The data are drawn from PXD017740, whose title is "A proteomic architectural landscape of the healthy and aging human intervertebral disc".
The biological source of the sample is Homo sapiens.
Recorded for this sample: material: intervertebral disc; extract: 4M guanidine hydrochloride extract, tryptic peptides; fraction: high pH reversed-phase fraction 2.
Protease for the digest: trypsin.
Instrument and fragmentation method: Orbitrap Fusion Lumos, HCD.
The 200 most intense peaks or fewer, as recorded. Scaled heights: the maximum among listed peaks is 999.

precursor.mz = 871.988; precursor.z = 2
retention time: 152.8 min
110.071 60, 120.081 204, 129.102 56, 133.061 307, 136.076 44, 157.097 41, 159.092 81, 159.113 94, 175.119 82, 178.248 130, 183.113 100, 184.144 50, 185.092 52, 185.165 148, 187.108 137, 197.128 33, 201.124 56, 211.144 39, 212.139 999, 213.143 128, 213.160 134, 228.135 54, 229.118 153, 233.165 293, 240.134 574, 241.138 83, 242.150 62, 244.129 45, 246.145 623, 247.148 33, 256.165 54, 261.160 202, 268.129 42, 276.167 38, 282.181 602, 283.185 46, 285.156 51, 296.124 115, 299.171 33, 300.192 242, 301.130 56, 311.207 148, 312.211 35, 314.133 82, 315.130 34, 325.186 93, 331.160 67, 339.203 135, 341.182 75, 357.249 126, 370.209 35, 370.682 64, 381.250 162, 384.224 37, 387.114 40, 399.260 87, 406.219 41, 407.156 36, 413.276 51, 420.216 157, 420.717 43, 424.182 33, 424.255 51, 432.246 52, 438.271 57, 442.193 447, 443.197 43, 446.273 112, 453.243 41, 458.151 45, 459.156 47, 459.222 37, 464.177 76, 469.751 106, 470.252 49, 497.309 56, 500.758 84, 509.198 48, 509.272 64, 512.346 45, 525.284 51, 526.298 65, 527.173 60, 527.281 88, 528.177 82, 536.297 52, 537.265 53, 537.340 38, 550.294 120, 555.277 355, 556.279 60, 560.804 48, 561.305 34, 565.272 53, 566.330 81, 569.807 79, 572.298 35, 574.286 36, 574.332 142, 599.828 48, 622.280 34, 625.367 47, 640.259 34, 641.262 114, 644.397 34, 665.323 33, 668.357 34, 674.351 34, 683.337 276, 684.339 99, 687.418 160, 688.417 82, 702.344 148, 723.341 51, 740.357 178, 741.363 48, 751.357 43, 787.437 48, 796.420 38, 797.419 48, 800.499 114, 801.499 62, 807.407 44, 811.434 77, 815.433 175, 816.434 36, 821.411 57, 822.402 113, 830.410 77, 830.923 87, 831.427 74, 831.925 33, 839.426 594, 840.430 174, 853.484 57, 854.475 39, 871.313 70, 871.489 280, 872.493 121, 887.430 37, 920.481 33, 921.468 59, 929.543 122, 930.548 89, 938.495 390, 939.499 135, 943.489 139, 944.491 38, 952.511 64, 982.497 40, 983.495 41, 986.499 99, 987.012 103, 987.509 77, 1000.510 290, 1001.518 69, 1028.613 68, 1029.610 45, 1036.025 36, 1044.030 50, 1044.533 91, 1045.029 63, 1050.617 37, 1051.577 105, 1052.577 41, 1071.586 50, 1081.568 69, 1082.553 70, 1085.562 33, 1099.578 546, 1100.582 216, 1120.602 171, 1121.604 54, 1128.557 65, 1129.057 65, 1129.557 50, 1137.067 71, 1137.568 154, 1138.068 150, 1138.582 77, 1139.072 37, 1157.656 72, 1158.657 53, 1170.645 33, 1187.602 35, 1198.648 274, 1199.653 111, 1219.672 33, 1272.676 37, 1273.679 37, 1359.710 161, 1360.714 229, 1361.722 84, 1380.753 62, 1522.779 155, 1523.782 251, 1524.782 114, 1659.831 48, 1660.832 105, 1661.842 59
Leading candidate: FLPSEQIQGVVISVIN
Posterior probability: 99%
Modified residues: none
Formula: C80H131N19O24
Calculated mass: 1741.9614 Da
Matched intensity: 34%
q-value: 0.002
Source protein: Cartilage intermediate layer protein 1 (CILP, O75339)
Organism: Homo sapiens
Peptide ends: one end was not made by the enzyme
Order not shown by the fragments: F1-L2, P3-E5, S13-V14
Fragment assignments: 133.061 [y1] | 246.145 [y2] | 432.246 [y4] | 644.397 [y6] | 261.160 [b2] | 574.286 [b5] | 702.344 [b6] | 815.433 [b7] | 943.489 [b8] | 1000.510 [b9] | 1099.578 [b10] | 1198.648 [b11] | 228.135 [y2-H2O] | 229.118 [y2-NH3] | 797.419 [b7-H2O] | 982.497 [b9-H2O] | 1081.568 [b10-H2O] | 1082.553 [b10-NH3] | 1380.753 [b13-H2O] | 233.165 [a2] | 674.351 [a6] | 787.437 [a7] | 1071.586 [a10] | 1170.645 [a11] | 256.165 [int. GVV] | 282.181 [int. VIS-H2O] | 285.156 [int. QGV] | 296.124 [int. PSE-H2O] | 299.171 [int. IQG] | 300.192 [int. VIS] | 314.133 [int. PSE] | 370.209 [int. QIQ] | 384.224 [int. QGVV] | 399.260 [int. VVIS] | 413.276 [int. ISVI] | 442.193 [int. PSEQ] | 555.277 [int. PSEQI] | 683.337 [int. PSEQIQ] | 120.081 [immonium F] | 247.148 [y2 isotope] | 283.185 [int. VIS-H2O isotope] | 443.197 [int. PSEQ isotope] | 556.279 [int. PSEQI isotope] | 684.339 [int. PSEQIQ isotope] | 816.434 [b7 isotope] | 944.491 [b8 isotope] | 983.495 [b9-H2O isotope] | 1001.518 [b9 isotope] | 1100.582 [b10 isotope] | 1199.653 [b11 isotope]